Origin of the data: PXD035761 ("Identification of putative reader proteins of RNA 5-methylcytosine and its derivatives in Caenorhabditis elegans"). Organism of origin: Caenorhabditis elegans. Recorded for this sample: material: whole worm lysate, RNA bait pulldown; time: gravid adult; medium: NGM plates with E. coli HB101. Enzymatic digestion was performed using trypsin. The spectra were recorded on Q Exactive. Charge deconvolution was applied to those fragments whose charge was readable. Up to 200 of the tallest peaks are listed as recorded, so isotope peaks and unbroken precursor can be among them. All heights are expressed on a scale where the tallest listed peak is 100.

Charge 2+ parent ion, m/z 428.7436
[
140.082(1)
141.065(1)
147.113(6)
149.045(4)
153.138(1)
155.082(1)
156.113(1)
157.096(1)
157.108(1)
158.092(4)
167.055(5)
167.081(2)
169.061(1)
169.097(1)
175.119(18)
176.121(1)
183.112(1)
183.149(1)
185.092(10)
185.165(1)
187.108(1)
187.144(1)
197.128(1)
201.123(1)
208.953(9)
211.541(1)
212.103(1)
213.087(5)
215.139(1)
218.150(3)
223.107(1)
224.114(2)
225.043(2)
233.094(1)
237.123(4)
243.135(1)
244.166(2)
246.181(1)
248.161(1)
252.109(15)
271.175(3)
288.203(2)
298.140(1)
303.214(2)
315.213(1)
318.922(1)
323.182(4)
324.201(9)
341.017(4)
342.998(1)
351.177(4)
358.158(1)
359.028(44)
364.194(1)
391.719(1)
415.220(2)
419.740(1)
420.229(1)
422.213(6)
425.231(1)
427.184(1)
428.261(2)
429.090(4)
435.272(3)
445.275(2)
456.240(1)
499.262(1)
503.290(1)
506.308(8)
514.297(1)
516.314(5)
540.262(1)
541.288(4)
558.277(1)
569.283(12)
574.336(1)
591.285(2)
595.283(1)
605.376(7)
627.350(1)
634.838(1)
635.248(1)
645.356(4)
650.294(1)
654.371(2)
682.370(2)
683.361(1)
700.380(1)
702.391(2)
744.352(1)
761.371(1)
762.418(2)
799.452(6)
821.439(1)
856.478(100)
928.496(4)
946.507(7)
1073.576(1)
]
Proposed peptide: GH[Carbamidomethyl]VAFIR [highly likely]
Chemical formula: C39H61N13O9
Bond coverage: 6 of 6
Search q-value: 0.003
Taxon: Caenorhabditis elegans
Precursor neutral mass: 855.473 Da
Residues the ladder does not order: none
What each peak is: [(157.108, "y1-H2O+"), (158.092, "y1-NH3+"), (175.119, "y1+"), (176.121, "y1+ M+1"), (224.114, "a2+"), (252.109, "b2+"), (271.175, "y2-NH3+"), (288.203, "y2+"), (323.182, "a3+"), (351.177, "b3+"), (391.719, "y6-NH3++"), (419.740, "prec-H2O++"), (420.229, "prec-NH3++"), (422.213, "b4+"), (435.272, "y3+"), (506.308, "y4+"), (541.288, "a5+"), (569.283, "b5+"), (605.376, "y5+"), (654.371, "a6+"), (682.370, "b6+"), (799.452, "y6+"), (856.478, "prec+")]